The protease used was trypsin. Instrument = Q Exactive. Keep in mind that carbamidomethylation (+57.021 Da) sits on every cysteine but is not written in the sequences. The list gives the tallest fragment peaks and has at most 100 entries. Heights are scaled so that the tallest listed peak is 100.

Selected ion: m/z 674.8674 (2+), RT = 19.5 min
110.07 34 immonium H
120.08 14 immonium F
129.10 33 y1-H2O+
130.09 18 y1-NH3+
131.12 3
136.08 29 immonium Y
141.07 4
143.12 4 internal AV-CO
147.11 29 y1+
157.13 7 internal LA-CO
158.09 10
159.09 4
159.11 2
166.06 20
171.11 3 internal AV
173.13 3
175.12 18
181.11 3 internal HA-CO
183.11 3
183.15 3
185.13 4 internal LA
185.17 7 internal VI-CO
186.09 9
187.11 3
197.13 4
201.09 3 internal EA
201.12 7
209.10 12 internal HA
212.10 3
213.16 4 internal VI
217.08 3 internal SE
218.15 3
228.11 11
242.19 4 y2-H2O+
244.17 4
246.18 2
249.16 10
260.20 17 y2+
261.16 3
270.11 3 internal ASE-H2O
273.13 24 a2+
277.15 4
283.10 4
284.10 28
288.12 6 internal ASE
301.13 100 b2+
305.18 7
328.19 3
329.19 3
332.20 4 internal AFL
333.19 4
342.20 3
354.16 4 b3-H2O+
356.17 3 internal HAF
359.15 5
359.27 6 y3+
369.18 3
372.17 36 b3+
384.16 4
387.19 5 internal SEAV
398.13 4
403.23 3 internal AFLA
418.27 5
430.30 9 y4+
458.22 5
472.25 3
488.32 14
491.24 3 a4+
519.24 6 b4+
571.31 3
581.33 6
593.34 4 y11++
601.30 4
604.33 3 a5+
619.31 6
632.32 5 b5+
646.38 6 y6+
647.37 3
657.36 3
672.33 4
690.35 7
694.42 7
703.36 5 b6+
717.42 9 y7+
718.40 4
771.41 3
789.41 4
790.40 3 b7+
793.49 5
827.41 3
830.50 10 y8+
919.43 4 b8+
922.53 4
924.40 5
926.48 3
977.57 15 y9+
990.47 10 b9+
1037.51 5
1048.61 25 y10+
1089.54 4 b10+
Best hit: YHAFLASEAVIK (very strong)
Chemical formula: C64H97N15O17
Calculated monoisotopic mass: 1347.7187 Da
Error: +1.2 ppm
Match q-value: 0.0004
Precursor neutral mass: 1347.720 Da
Stretches of unproven order: none
Looks chimeric with: NANQEVLYLSAK (2+), giving b2+ at 186.09, y2+ at 218.15, y3+ at 305.18, y4+ at 418.27, y5+ at 581.33, y6+ at 694.42, y7+ at 793.49, y8+ at 922.53